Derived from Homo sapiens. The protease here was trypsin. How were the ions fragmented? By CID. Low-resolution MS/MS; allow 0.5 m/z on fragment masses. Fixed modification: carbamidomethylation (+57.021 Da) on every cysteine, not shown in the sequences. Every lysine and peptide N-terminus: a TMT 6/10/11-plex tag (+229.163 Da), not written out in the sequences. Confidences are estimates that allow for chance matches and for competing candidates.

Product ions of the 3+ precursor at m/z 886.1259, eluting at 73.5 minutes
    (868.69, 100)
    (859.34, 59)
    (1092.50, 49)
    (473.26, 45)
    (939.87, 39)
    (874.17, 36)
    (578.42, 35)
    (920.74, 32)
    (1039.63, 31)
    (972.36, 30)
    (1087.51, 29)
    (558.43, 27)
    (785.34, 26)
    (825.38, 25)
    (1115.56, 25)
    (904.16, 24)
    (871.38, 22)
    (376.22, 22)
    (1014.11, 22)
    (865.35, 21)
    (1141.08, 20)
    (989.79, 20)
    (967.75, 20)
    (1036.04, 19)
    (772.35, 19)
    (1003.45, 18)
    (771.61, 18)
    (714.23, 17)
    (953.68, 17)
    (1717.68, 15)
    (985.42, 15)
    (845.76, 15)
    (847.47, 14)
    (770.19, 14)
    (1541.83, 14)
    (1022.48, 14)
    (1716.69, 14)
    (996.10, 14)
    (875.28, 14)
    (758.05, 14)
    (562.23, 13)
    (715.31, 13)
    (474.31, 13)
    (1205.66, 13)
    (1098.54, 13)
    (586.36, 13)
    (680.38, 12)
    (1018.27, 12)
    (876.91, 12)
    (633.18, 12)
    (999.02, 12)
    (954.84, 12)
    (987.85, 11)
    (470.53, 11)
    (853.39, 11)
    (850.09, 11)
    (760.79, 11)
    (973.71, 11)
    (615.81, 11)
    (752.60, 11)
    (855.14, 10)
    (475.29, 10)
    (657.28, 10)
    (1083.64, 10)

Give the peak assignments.
mz,ion
376.22,y(1)
558.43,y(8)^2 or a(4)
578.42,y(3)
586.36,b(4)
615.81,y(9)^2
680.38,y(10)^2
771.61,b(12)^2
785.34,y(12)^2
868.69,b(14)-H2O^2
972.36,b(7)
1036.04,y(16)^2
1039.63,b(17)^2
1087.51,b(8)
1098.54,y(8)-NH3
1115.56,y(8)
1141.08,b(19)^2
1541.83,b(12)

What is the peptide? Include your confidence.
VGTVEWADPIEDPDPEVMAK - 99%

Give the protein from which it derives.
Heterogeneous nuclear ribonucleoprotein Q (SYNCRIP, O60506), residues 317 to 336.